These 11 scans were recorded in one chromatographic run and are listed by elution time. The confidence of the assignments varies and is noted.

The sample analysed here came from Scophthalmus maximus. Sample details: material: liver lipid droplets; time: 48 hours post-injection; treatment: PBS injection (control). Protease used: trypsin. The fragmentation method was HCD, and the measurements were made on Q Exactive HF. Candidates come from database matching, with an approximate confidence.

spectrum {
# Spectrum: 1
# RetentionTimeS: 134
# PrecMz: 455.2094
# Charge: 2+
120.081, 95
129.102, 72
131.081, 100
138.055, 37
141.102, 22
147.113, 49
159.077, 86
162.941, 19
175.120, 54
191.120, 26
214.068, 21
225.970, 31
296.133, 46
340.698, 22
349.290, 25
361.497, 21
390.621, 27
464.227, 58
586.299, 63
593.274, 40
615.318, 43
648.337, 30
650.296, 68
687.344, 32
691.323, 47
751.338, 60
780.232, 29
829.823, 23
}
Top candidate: SATGEAAM[Oxidation]R
Conf.: 95%
PTMs: oxidation on M8; Intensity explained: 45%; Observed mass: 908.404 Da; Residues whose order the peaks leave open: S1-A2, A6-M8
Peaks accounted for: [(175.120, "y(1)"), (464.227, "y(4)"), (593.274, "y(5)"), (650.296, "y(6)"), (751.338, "y(7)"), (159.077, "b(2)"), (586.299, "y(6)-CH4SO"), (687.344, "y(7)-CH4SO"), (131.081, "a(2)")]

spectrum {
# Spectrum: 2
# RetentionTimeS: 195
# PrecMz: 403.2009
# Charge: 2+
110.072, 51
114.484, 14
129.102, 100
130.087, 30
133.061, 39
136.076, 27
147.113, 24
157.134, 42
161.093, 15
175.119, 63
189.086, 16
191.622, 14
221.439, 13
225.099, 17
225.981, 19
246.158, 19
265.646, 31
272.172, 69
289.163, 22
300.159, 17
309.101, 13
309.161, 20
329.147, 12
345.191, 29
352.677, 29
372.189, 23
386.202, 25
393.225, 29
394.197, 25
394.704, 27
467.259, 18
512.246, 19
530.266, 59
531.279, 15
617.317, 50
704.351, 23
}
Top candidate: TSSHFAR
Conf.: 95%
PTMs: none; Intensity explained: 37%; Observed mass: 804.387 Da; Residues whose order the peaks leave open: none
Peaks accounted for: [(175.119, "y(1)"), (246.158, "y(2)"), (393.225, "y(3)"), (265.646, "y(4)++"), (617.317, "y(5)"), (309.161, "y(5)++"), (704.351, "y(6)"), (352.677, "y(6)++"), (189.086, "b(2)"), (300.159, "y(5)-H2O++"), (161.093, "a(2)"), (394.197, "precursor-H2O++"), (110.072, "imm H")]

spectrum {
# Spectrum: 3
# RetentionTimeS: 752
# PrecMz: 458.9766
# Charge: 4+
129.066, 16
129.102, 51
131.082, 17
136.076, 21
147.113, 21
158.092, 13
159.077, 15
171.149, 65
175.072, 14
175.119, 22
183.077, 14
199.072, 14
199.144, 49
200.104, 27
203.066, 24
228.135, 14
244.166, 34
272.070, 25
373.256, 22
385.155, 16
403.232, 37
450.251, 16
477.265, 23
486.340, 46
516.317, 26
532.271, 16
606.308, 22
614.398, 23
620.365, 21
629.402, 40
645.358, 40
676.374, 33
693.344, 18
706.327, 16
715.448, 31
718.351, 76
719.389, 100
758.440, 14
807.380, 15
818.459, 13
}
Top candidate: unknown
Observed mass: 1831.877 Da

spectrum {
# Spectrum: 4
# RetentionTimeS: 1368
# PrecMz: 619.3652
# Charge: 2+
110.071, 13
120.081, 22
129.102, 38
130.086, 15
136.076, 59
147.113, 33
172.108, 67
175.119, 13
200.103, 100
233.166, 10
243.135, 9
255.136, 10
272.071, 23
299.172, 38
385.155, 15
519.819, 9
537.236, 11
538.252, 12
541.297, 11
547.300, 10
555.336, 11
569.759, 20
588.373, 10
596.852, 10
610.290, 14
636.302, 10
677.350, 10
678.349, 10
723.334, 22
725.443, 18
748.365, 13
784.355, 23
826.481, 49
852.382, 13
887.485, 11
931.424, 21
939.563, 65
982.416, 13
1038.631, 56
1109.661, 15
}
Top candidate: ILRAHRSEQK
Conf.: 20%
Runners-up: QLLGRPSLEPK, 15%
Observed mass: 1236.716 Da
Peaks accounted for for the first candidate: [(147.113, "y(1)"), (129.102, "y(1)-H2O"), (130.086, "y(1)-NH3"), (110.071, "imm H")]

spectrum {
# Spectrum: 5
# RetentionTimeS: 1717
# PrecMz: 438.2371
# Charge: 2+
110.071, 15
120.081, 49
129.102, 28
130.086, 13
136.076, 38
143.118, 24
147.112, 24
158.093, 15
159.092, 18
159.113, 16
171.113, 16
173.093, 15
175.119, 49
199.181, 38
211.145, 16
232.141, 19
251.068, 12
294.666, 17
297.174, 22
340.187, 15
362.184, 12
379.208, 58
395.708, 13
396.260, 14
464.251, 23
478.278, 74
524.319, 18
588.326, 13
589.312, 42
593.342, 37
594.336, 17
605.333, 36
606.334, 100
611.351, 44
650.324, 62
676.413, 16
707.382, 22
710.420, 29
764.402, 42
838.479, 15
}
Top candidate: unassigned
Observed mass: 874.460 Da

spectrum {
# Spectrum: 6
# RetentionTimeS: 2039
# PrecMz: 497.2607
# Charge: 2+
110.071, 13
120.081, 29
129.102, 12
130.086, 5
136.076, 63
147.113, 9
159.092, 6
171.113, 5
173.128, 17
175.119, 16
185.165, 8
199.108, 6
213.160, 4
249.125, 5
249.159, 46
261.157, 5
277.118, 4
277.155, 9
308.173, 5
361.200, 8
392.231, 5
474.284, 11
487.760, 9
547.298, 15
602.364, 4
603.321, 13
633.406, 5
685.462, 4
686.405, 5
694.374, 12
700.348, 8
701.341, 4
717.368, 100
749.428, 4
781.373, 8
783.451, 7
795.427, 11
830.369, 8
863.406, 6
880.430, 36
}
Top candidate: LYNELWR
Conf.: 98%
PTMs: none; Intensity explained: 58%; Observed mass: 992.507 Da; Residues whose order the peaks leave open: none
Peaks accounted for: [(175.119, "y(1)"), (361.200, "y(2)"), (474.284, "y(3)"), (603.321, "y(4)"), (717.368, "y(5)"), (880.430, "y(6)"), (277.155, "b(2)"), (700.348, "y(5)-NH3"), (863.406, "y(6)-NH3"), (249.159, "a(2)"), (136.076, "imm Y"), (159.092, "imm W")]

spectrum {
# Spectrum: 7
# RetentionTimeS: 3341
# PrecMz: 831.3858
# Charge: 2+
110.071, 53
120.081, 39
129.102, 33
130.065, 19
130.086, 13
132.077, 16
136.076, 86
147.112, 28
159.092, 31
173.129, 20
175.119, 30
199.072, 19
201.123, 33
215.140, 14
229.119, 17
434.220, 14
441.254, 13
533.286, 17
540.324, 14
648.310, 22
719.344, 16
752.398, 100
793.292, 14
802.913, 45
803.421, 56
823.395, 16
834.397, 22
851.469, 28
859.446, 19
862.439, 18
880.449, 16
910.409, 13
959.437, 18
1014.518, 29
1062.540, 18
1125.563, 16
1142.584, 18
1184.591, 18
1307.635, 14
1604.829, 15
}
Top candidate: ESSSEQYVPDVFFK
Conf.: 99%
PTMs: none; Intensity explained: 43%; Observed mass: 1660.757 Da; Residues whose order the peaks leave open: E1-E5, P9-D10
Peaks accounted for: [(147.112, "y(1)"), (441.254, "y(3)"), (540.324, "y(4)"), (752.398, "y(6)"), (851.469, "y(7)"), (1014.518, "y(8)"), (1142.584, "y(9)"), (129.102, "y(1)-H2O"), (130.086, "y(1)-NH3"), (1125.563, "y(9)-NH3"), (199.072, "b(2)-H2O"), (793.292, "b(7)-H2O"), (120.081, "imm F"), (136.076, "imm Y")]

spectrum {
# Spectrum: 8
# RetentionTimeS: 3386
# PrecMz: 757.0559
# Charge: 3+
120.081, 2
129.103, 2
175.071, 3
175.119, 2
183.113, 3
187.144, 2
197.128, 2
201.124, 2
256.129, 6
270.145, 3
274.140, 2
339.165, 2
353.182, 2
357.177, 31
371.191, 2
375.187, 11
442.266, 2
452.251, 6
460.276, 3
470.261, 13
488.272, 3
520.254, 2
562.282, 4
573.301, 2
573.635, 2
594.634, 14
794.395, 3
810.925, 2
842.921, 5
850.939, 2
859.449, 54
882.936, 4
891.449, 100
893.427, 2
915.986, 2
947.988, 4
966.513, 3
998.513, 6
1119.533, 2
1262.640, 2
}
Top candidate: no peptide assigned
Observed mass: 2268.146 Da

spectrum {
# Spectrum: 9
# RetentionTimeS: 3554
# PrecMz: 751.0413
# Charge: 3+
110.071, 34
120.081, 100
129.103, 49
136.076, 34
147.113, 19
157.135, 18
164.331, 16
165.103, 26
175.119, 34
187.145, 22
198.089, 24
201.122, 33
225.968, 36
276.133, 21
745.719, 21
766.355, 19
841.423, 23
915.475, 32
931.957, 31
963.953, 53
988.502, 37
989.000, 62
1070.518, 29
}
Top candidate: no reliable match
Observed mass: 2250.102 Da

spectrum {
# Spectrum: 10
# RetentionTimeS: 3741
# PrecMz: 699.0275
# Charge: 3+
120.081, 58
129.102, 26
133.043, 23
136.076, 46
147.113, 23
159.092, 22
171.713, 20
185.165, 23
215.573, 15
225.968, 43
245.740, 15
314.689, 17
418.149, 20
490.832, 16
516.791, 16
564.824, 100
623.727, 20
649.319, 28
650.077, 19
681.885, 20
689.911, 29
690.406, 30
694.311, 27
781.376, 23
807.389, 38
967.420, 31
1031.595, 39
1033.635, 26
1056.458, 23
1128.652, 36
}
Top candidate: NHAEELLC[Carbamidomethyl]PPETGLFLVR
Conf.: 85%
PTMs: carbamidomethylation on C8; Intensity explained: 43%; Observed mass: 2094.061 Da; Residues whose order the peaks leave open: N1-L6, P10-L14, F15-R18
Peaks accounted for: [(1031.595, "y(9)"), (1128.652, "y(10)"), (564.824, "y(10)++"), (694.311, "b(6)"), (807.389, "b(7)"), (967.420, "b(8)"), (781.376, "b(14)++"), (120.081, "imm F"), (133.043, "imm C(cam)")]

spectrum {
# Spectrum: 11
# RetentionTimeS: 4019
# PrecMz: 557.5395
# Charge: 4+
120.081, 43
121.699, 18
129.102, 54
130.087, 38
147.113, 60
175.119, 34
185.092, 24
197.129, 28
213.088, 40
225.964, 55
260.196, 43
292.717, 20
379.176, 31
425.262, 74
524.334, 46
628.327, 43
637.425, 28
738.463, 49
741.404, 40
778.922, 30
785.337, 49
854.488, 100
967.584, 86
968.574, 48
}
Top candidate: DPDDKDVLTNFTQTLVHIR
Conf.: 90%
PTMs: none; Intensity explained: 44%; Observed mass: 2226.129 Da; Residues whose order the peaks leave open: D1-P2, D3-V7, L8-F11, T12-Q13, H17-I18
Peaks accounted for: [(175.119, "y(1)"), (425.262, "y(3)"), (524.334, "y(4)"), (637.425, "y(5)"), (738.463, "y(6)"), (967.584, "y(8)"), (213.088, "b(2)"), (785.337, "b(7)"), (185.092, "a(2)"), (120.081, "imm F")]